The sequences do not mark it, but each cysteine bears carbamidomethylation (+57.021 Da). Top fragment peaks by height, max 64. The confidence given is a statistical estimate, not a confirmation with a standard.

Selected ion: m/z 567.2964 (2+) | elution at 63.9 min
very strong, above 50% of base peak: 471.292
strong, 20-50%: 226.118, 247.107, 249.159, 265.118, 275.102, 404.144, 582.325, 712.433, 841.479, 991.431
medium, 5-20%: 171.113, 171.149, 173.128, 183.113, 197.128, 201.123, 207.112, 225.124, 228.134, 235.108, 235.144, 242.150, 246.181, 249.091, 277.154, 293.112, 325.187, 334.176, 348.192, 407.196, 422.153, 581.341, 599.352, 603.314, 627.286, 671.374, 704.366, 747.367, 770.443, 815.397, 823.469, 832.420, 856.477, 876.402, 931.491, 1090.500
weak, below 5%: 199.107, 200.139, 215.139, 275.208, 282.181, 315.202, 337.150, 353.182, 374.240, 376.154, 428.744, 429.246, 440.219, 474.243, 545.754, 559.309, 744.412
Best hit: EYELQPQVK (0.99)
PTMs: none | Elemental formula: C51H80N12O17 | Theoretical neutral mass: 1132.5764 Da | Intensity explained: 41% | Backbone bonds with an ion: 6 of 8 | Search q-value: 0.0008 | Protein: Glutamyl-tRNA(Gln) amidotransferase subunit A (gatA, O66610) | Residues: 262-270 | Taxon: Aquifex aeolicus | Peptide ends: one end was not made by the enzyme | Order not shown by the fragments: E1-Y2, V8-K9
Peak assignments:
- 246.181: y2
- 374.240: y3
- 471.292: y4
- 599.352: y5
- 712.433: y6
- 841.479: y7
- 293.112: b2
- 422.153: b3
- 582.325: y5-NH3
- 823.469: y7-H2O
- 275.102: b2-H2O
- 404.144: b3-H2O
- 265.118: a2
- 325.187: int(PQV)

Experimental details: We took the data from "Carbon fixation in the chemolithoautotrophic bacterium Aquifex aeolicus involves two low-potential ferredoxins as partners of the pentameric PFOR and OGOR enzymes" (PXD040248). The specimen is from Aquifex aeolicus. Sample conditions: strain: VF5; material: cells; medium: SME mineral medium with thiosulfate under H2/CO2; time: late exponential phase; extract: total protein extract (5% SDS), S-Trap digestion. Digestion protease: trypsin. Instrument and fragmentation method: Q Exactive, HCD.